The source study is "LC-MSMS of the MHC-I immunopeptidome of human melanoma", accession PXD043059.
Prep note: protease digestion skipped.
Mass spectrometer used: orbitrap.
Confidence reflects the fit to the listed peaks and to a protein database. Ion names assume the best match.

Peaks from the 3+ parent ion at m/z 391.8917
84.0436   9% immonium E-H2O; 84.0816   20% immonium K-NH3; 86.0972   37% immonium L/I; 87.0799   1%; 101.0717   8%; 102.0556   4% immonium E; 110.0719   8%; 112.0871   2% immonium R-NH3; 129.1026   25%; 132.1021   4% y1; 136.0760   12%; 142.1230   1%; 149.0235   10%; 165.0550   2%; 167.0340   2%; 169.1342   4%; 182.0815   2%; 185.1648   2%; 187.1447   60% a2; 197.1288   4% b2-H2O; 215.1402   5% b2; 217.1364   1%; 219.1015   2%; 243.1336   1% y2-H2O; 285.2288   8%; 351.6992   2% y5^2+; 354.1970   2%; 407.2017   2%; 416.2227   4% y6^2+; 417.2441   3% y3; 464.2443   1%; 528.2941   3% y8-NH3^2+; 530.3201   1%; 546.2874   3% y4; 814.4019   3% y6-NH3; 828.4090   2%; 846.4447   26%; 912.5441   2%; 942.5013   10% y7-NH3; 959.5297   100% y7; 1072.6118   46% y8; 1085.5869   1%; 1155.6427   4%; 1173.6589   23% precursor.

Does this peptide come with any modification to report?
No, none to report.

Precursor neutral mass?
Using (m/z − 1.00728) × 3, the mass is 1172.653 Da.

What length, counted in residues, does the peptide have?
Its length is 9 residues.

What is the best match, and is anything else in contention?
- TLKEREREL: 0.99